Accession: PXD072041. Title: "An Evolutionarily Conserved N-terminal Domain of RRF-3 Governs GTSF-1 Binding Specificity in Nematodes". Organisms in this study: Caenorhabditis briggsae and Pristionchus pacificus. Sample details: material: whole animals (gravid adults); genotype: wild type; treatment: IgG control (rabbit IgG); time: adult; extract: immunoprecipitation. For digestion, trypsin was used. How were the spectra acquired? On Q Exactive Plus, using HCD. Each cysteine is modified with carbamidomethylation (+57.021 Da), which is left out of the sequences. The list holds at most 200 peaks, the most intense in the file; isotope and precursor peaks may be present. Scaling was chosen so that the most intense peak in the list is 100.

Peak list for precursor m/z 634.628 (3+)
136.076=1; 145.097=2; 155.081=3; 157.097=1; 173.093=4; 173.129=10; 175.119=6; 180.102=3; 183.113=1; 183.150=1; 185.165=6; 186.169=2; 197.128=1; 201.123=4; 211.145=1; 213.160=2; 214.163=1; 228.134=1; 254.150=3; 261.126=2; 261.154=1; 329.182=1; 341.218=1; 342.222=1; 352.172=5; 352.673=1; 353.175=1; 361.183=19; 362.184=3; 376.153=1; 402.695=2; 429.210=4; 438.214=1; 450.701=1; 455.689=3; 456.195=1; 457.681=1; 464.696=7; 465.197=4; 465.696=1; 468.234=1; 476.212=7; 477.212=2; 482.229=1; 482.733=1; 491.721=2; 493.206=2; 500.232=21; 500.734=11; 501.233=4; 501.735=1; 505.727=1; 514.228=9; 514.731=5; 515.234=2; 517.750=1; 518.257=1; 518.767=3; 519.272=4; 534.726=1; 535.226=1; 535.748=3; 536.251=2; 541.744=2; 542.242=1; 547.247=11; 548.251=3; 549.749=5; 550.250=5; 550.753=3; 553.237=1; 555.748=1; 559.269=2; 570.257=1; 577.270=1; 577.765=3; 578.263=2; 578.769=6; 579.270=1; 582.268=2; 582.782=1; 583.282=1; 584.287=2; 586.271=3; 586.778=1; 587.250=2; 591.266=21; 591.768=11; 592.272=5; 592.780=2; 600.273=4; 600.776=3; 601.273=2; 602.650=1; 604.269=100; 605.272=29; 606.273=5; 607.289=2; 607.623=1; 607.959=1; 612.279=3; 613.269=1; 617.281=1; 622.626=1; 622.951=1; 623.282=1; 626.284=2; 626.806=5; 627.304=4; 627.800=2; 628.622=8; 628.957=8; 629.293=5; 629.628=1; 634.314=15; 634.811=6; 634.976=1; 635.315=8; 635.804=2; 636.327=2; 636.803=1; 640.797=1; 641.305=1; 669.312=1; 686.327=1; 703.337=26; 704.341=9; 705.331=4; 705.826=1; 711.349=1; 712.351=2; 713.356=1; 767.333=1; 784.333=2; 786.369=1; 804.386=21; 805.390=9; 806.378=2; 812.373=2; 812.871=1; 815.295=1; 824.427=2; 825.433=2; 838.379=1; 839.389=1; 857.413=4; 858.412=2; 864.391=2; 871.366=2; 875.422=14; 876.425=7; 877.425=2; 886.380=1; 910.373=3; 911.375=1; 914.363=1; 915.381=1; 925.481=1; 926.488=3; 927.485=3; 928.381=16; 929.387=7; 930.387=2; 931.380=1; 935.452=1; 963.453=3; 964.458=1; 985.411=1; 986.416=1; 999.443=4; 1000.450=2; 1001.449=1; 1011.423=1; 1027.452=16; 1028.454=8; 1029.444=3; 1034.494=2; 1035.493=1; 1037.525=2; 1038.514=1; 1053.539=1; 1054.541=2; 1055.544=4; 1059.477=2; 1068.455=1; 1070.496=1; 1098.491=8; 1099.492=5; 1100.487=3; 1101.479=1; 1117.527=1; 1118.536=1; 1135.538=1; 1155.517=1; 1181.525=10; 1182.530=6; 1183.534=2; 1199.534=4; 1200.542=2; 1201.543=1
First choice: LM[+15.9949]DVHGDSGVATVGADGER [99%]
Molecular formula: C76H124N24O31S
Precursor neutral mass: 1900.862 Da
Order not shown by the fragments: L1-M2, V4-H5, G17-E18
Fragment matches: 175.119 [y1+] | 361.183 [y3+] | 476.212 [y4+] | 547.247 [y5+] | 604.269 [y6+] | 703.337 [y7+] | 352.172 [y7++] | 804.386 [y8+] | 402.695 [y8++] | 875.422 [y9+] | 438.214 [y9++] | 617.281 [y13++] | 261.126 [b2+] | 376.153 [b3+] | 612.279 [b5+] | 669.312 [b6+] | 784.333 [b7+] | 871.366 [b8+] | 928.381 [b9+] | 464.696 [b9++] | 1027.452 [b10+] | 514.228 [b10++] | 1098.491 [b11+] | 549.749 [b11++] | 1199.534 [b12+] | 600.273 [b12++] | 864.391 [b18++] | 587.250 [y6-NH3+] | 786.369 [y8-H2O+] | 857.413 [y9-H2O+] | 429.210 [y9-H2O++] | 705.331 [y15-H2O++] | 812.373 [y17-H2O++] | 886.380 [y18-NH3++] | 197.128 [b2-CH4SO+] | 910.373 [b9-H2O+] | 455.689 [b9-H2O++] | 963.453 [b10-CH4SO+] | 1034.494 [b11-CH4SO+] | 1135.538 [b12-CH4SO+] | 1181.525 [b12-H2O+] | 591.266 [b12-H2O++] | 640.797 [b13-H2O++] | 584.287 [a5+] | 641.305 [a6+] | 1070.496 [a11+] | 628.622 [precursor-H2O+++] | 145.097 [internal AT-CO] | 155.081 [internal AT-H2O] | 157.097 [internal GV] | 173.093 [internal AT] | 173.129 [internal TV-CO] | 183.113 [internal TV-H2O] | 201.123 [internal TV] | 228.134 [internal GVA] | 329.182 [internal GVAT] | 352.673 [y7++ iso1] | 353.175 [y7++ iso2] | 362.184 [y3+ iso1] | 456.195 [b9-H2O++ iso1] | 465.197 [b9++ iso1] | 465.696 [b9++ iso2] | 477.212 [y4+ iso1] | 514.731 [b10++ iso1] | 515.234 [b10++ iso2] | 548.251 [y5+ iso1] | 550.250 [b11++ iso1] | 550.753 [b11++ iso2] | 591.768 [b12-H2O++ iso1] | 592.272 [b12-H2O++ iso2] | 600.776 [b12++ iso1] | 601.273 [b12++ iso2] | 605.272 [y6+ iso1] | 606.273 [y6+ iso2] | 628.957 [precursor-H2O+++ iso1] | 629.293 [precursor-H2O+++ iso2] | 629.628 [precursor-H2O+++ iso3] | 704.341 [y7+ iso1] | 705.826 [y15-H2O++ iso1] | 805.390 [y8+ iso1] | 812.871 [y17-H2O++ iso1] | 858.412 [y9-H2O+ iso1] | 876.425 [y9+ iso1] | 877.425 [y9+ iso2] | 911.375 [b9-H2O+ iso1] | 929.387 [b9+ iso1] | 930.387 [b9+ iso2] | 964.458 [b10-CH4SO+ iso1] | 1028.454 [b10+ iso1] | 1035.493 [b11-CH4SO+ iso1] | 1099.492 [b11+ iso1] | 1100.487 [b11+ iso2] | 1182.530 [b12-H2O+ iso1] | 1183.534 [b12-H2O+ iso2] | 1200.542 [b12+ iso1] | 1201.543 [b12+ iso2]